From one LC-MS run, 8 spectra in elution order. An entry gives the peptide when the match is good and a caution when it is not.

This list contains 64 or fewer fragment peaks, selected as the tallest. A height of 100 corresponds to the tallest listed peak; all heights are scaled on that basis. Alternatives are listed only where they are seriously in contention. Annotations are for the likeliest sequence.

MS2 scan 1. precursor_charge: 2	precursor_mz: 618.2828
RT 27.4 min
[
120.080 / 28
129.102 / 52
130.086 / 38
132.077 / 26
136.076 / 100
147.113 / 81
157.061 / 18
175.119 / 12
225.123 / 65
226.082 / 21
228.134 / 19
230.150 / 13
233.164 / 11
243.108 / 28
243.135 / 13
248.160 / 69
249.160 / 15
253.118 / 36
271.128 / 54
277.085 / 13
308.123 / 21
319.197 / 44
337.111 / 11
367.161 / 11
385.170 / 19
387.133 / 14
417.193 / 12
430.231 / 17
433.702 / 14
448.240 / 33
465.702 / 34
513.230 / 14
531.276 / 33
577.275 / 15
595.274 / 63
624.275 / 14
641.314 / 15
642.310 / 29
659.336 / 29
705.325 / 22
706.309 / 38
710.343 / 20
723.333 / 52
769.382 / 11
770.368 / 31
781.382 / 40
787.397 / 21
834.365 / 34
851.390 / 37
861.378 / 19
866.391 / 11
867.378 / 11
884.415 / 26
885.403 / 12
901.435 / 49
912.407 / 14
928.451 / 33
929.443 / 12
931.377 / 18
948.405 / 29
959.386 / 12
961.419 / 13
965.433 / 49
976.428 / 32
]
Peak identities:
* 147.113 = y(1) +K
* 248.160 = y(2) +T
* 319.197 = y(3) +A
* 448.240 = y(4) +E
* 595.274 = y(5) +M(ox)
* 723.333 = y(6) +Q
* 851.390 = y(7) +Q
* 965.433 = y(8) +N
* 271.128 = b(2) +(fo)-EI
* 385.170 = b(3) +N
* 513.230 = b(4) +Q
* 129.102 = y(1)-18
* 130.086 = y(1)-17
* 230.150 = y(2)-18
* 430.231 = y(4)-18
* 531.276 = y(5)-64
* 659.336 = y(6)-64
* 705.325 = y(6)-18
* 706.309 = y(6)-17
* 787.397 = y(7)-64
* 834.365 = y(7)-17
* 417.193 = y(7)-18(2+)
* 901.435 = y(8)-64
* 948.405 = y(8)-17
* 253.118 = b(2)-18
* 367.161 = b(3)-18
* 243.135 = a(2)
* 228.134 = IN internal
* 243.108 = NQ internal
* 277.085 = M(ox)E internal
First choice: (fo)-EINQQM(ox)EATK - 85%

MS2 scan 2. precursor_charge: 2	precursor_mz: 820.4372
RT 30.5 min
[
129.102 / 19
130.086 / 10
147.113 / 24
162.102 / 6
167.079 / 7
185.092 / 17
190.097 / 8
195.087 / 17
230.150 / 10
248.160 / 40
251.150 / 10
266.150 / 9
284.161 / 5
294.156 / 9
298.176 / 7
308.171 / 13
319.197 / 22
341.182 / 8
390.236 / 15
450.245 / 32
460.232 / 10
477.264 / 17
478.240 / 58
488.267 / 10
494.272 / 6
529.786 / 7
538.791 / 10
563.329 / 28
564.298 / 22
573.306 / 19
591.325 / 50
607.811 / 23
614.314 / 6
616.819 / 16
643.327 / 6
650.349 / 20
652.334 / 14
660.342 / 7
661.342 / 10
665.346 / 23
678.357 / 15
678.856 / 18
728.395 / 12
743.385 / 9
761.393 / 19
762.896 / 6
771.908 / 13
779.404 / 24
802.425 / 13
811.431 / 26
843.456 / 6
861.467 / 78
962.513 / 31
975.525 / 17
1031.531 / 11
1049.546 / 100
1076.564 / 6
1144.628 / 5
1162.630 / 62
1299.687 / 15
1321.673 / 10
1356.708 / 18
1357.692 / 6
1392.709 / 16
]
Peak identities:
* 147.113 = y(1) +K
* 248.160 = y(2) +T
* 319.197 = y(3) +A
* 390.236 = y(4) +A
* 477.264 = y(5) +S
* 564.298 = y(6) +S
* 665.346 = y(7) +T
* 861.467 = y(9) +PV
* 962.513 = y(10) +T
* 1049.546 = y(11) +S
* 1162.630 = y(12) +L
* 1299.687 = y(13) +H
* 650.349 = y(13)(2+)
* 1356.708 = y(14) +G
* 678.856 = y(14)(2+)
* 728.395 = y(15)(2+) +V
* 771.908 = y(16)(2+) +S
* 185.092 = b(2) +PS
* 284.161 = b(3) +V
* 341.182 = b(4) +G
* 478.240 = b(5) +H
* 591.325 = b(6) +L
* 678.357 = b(7) +S
* 779.404 = b(8) +T
* 975.525 = b(10) +PV
* 488.267 = b(10)(2+)
* 1076.564 = b(11) +T
* 538.791 = b(11)(2+)
* 1321.673 = b(14) +SSA
* 661.342 = b(14)(2+)
* 1392.709 = b(15) +A
* 129.102 = y(1)-18
* 130.086 = y(1)-17
* 230.150 = y(2)-18
* 843.456 = y(9)-18
* 1031.531 = y(11)-18
* 1144.628 = y(12)-18
* 167.079 = b(2)-18
* 266.150 = b(3)-18
* 460.232 = b(5)-18
* 660.342 = b(7)-18
* 761.393 = b(8)-18
* 529.786 = b(11)-18(2+)
* 616.819 = b(13)-18(2+)
* 652.334 = b(14)-18(2+)
* 450.245 = a(5)
* 563.329 = a(6)
* 811.431 = precursor-18(2+)
* 195.087 = GH internal
* 251.150 = HL internal
* 294.156 = VGH internal
* 298.176 = TPV internal
* 308.171 = GHL internal
First choice: PSVGHLSTPVTSSAATK - 99%

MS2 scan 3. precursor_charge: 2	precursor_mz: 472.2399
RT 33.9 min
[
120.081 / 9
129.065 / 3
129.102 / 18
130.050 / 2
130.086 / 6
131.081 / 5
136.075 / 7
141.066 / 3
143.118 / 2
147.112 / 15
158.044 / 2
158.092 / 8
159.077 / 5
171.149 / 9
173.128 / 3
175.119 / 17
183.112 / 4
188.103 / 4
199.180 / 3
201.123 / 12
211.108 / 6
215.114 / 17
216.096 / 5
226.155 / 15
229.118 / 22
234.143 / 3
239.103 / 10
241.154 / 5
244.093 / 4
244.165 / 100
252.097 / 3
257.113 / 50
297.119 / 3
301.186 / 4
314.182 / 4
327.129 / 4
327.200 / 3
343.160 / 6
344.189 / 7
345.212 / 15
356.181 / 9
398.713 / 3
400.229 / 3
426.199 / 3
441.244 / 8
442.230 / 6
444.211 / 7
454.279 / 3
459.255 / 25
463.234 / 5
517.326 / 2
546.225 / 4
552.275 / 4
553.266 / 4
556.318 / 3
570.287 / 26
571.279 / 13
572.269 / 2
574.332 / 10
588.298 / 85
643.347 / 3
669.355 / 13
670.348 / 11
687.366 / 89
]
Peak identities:
* 147.112 = y(1) +K
* 244.165 = y(2) +P
* 345.212 = y(3) +T
* 459.255 = y(4) +N
* 588.298 = y(5) +E
* 687.366 = y(6) +V
* 344.189 = y(6)(2+)
* 158.044 = b(1) +(fo)-E
* 257.113 = b(2) +V
* 356.181 = b(3) +V
* 129.102 = y(1)-18
* 130.086 = y(1)-17
* 226.155 = y(2)-18
* 327.200 = y(3)-18
* 441.244 = y(4)-18
* 442.230 = y(4)-17
* 570.287 = y(5)-18
* 669.355 = y(6)-18
* 239.103 = b(2)-18
* 130.050 = a(1)
* 229.118 = a(2)
* 463.234 = precursor-18(2+)
* 188.103 = NT-28 internal
* 216.096 = NT internal
* 244.093 = EN internal
* 343.160 = VEN internal
* 444.211 = VENT internal
First choice: (fo)-EVVENTPK - 90%

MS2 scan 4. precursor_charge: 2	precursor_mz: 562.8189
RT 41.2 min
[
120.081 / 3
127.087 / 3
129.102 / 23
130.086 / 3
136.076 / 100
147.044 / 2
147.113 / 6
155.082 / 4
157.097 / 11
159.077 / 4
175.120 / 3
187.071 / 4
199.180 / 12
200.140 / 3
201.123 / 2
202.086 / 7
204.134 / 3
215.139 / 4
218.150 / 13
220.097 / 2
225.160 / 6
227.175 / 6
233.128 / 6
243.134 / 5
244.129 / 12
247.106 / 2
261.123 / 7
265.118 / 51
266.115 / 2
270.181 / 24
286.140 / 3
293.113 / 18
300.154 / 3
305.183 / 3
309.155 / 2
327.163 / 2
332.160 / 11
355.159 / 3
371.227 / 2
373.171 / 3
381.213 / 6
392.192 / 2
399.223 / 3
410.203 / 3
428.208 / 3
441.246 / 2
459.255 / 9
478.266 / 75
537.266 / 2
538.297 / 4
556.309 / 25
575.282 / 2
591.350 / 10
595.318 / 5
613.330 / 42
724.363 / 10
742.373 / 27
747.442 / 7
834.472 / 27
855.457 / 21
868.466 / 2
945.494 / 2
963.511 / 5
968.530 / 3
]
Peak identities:
* 147.113 = y(1) +K
* 204.134 = y(2) +G
* 305.183 = y(3) +T
* 459.255 = y(5) +PG
* 556.309 = y(6) +P
* 613.330 = y(7) +G
* 742.373 = y(8) +E
* 855.457 = y(9) +I
* 157.097 = b(2) +GV
* 270.181 = b(3) +I
* 130.086 = y(1)-17
* 441.246 = y(5)-18
* 538.297 = y(6)-18
* 595.318 = y(7)-18
* 724.363 = y(8)-18
* 129.102 = a(2)
* 300.154 = IEG internal
* 309.155 = GPPG internal
* 410.203 = PPGTG internal
First choice: GVIIEGPPGTGK - 75%

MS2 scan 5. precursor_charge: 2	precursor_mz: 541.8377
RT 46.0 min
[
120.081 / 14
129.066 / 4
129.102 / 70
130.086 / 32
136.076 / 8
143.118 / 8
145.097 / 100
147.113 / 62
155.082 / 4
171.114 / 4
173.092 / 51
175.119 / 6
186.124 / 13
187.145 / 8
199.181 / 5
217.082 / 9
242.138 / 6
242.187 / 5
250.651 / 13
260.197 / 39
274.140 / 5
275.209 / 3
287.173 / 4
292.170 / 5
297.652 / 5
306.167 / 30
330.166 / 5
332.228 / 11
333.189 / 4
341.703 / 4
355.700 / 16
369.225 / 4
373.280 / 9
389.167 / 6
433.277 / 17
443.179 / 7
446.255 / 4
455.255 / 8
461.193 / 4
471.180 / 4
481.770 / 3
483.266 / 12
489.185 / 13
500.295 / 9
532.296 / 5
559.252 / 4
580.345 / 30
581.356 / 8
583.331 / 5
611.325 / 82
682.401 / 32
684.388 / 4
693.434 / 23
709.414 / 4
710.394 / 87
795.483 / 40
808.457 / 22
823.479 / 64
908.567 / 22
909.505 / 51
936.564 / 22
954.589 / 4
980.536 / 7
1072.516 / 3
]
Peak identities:
* 147.113 = y(1) +K
* 260.197 = y(2) +L
* 373.280 = y(3) +I
* 369.225 = b(3) +(fo)-RAL
* 483.266 = b(4) +N
* 242.138 = b(4)(2+)
* 611.325 = b(5) +Q
* 306.167 = b(5)(2+)
* 710.394 = b(6) +V
* 355.700 = b(6)(2+)
* 823.479 = b(7) +I
* 936.564 = b(8) +L
* 129.102 = y(1)-18
* 130.086 = y(1)-17
* 242.187 = y(2)-18
* 297.652 = b(5)-17(2+)
* 583.331 = a(5)
* 682.401 = a(6)
* 795.483 = a(7)
* 908.567 = a(8)
First choice: (fo)-RALNQVILK - 60%

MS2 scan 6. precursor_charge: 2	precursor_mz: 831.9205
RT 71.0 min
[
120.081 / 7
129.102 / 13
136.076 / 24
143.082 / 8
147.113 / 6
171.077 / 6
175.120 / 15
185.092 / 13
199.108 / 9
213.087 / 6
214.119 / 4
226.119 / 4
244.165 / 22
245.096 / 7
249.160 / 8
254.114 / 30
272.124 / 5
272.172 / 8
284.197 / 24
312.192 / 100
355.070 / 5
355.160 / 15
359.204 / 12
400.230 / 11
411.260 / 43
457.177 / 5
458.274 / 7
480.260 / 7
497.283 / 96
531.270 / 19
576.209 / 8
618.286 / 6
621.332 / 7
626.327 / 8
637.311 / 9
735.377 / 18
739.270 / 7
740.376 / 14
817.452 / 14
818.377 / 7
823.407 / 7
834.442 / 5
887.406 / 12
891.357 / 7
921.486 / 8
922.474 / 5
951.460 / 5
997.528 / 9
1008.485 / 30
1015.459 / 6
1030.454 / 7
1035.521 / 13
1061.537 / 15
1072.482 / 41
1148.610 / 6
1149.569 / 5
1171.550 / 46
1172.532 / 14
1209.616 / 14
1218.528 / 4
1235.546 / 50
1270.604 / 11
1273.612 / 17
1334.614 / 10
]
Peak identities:
* 175.120 = y(1) +R
* 272.172 = y(2) +P
* 359.204 = y(3) +S
* 458.274 = y(4) +V
* 621.332 = y(5) +Y
* 735.377 = y(6) +N
* 834.442 = y(7) +V
* 921.486 = y(8) +S
* 1035.521 = y(9) +N
* 1148.610 = y(10) +I
* 214.119 = b(3) +GGV
* 823.407 = precursor-17(2+)
* 136.076 = imm Y
First choice: GGVATEINSVNYVSPR - 90%

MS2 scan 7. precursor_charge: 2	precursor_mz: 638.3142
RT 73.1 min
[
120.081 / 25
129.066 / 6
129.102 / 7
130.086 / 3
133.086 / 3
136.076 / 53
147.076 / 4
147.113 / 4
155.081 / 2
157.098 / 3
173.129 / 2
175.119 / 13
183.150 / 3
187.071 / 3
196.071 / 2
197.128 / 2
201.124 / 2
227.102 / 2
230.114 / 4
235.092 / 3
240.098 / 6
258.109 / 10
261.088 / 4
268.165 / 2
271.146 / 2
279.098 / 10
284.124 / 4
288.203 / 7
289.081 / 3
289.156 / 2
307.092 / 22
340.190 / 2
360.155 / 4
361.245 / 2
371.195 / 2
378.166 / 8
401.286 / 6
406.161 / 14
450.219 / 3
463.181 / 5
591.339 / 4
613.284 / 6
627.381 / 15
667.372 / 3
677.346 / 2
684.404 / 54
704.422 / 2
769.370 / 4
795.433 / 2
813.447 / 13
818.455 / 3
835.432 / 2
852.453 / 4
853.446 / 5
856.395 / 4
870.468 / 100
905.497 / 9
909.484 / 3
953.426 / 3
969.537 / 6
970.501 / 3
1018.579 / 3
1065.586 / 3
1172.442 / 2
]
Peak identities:
* 175.119 = y(1) +R
* 288.203 = y(2) +L
* 401.286 = y(3) +I
* 627.381 = y(5) +PE
* 684.404 = y(6) +G
* 813.447 = y(7) +E
* 870.468 = y(8) +G
* 969.537 = y(9) +V
* 307.092 = b(2) +(fo)-DY
* 406.161 = b(3) +V
* 463.181 = b(4) +G
* 667.372 = y(6)-17
* 795.433 = y(7)-18
* 852.453 = y(8)-18
* 853.446 = y(8)-17
* 289.081 = b(2)-18
* 279.098 = a(2)
* 378.166 = a(3)
* 129.102 = VG-28 internal
* 155.081 = GP internal
* 157.098 = VG internal
* 187.071 = GE internal
* 227.102 = PE internal
* 284.124 = EGP internal
* 136.076 = imm Y
First choice: (fo)-DYVGEGPEILR - 85%

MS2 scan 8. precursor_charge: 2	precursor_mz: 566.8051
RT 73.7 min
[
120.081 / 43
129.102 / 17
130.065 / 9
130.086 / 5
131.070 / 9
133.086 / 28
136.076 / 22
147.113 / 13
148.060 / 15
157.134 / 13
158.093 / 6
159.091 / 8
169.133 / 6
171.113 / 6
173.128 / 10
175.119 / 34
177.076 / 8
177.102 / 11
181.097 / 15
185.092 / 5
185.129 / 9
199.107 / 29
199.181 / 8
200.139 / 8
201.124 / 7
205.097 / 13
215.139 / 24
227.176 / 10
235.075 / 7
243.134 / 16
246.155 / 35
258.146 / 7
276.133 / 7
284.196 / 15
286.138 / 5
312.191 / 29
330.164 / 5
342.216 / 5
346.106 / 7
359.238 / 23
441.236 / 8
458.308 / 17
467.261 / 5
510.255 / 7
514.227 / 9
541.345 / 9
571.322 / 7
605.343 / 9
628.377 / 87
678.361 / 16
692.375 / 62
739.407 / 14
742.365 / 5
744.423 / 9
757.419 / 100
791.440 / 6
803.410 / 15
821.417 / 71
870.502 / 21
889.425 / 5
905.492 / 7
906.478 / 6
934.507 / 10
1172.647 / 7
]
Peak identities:
* 175.119 = y(1) +R
* 246.155 = y(2) +A
* 359.238 = y(3) +L
* 458.308 = y(4) +V
* 605.343 = y(5) +M(ox)
* 692.375 = y(6) +S
* 821.417 = y(7) +E
* 934.507 = y(8) +L
* 199.107 = b(2) +(fo)-VA
* 312.191 = b(3) +L
* 441.236 = b(4) +E
* 158.093 = y(1)-17
* 342.216 = y(3)-17
* 541.345 = y(5)-64
* 628.377 = y(6)-64
* 757.419 = y(7)-64
* 803.410 = y(7)-18
* 870.502 = y(8)-64
* 181.097 = b(2)-18
* 510.255 = b(5)-18
* 171.113 = a(2)
* 284.196 = a(3)
* 330.164 = LES internal
First choice: (fo)-VALESM(ox)VLAR - 90%

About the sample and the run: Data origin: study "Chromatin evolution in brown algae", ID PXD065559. Recorded for this sample: organism: Undaria pinnatifida; medium: Provasoli enriched seawater; extract: acid-extracted histones, in-gel trypsin digest; method: Orbitrap Astral, data-dependent acquisition. The protease used was trypsin. Fragmentation type: HCD.